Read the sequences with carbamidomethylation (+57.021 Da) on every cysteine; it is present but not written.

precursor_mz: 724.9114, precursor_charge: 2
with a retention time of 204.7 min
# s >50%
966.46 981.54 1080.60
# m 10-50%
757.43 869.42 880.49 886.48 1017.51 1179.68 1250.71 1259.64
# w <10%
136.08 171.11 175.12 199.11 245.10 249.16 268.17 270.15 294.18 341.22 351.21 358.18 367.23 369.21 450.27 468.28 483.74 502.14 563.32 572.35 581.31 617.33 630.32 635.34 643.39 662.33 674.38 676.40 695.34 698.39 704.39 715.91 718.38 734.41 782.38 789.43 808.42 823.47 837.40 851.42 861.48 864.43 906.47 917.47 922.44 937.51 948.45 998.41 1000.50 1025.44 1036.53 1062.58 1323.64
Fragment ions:
a2: 171.11
y1: 175.12
b2: 199.11
internal PAV: 268.17
b3: 270.15
a4: 341.22
b4-H2O: 351.21
internal PAVV: 367.23
b4: 369.21
b5-H2O: 450.27
b5: 468.28
y5: 563.32
y13++: 674.38
y6: 676.40
parent-H2O++: 715.91
y7: 823.47
y8: 880.49
y9: 981.54
y10: 1080.60
y11: 1179.68
y12: 1250.71
Top candidate: TPAVVTGFLSSTLR
Estimated confidence: 99%
Modified residues: none
Molecular formula: C65H109N17O20
Monoisotopic mass: 1447.8035 Da
Mass error: +3.3 ppm
Cleavages seen: 10 of 13
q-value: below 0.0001
Protein match: Heat shock protein 90, putative (BN1205_014980, A0A0F7UMP6)
Position in protein: 699-712
Protein's organism: Toxoplasma gondii
Residues the ladder does not order: S10-L13
Further peaks fit a co-eluting peptide: YLSTAVVLPM[+15.9949]LPSSNTASFR (3+), giving y5 581.31, b6 635.34, y6 695.34, b7 734.41, y7 782.38, y9 966.46, y12 1323.64

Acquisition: The study's record names Homo sapiens and Toxoplasma gondii RH. Experimental condition: strain: RH AP2XII-1 mAID / AP2XI-2 mAID; material: infected human foreskin fibroblast cells; genotype: AP2XII-1 and AP2XI-2 conditional double knockdown (auxin-inducible degron); treatment: indole-3-acetic acid (AP2 depletion); time: 48 h; medium: DMEM with 10% fetal bovine serum. The peptides come from proteins digested with trypsin. Mass spectrometer: Q Exactive HF.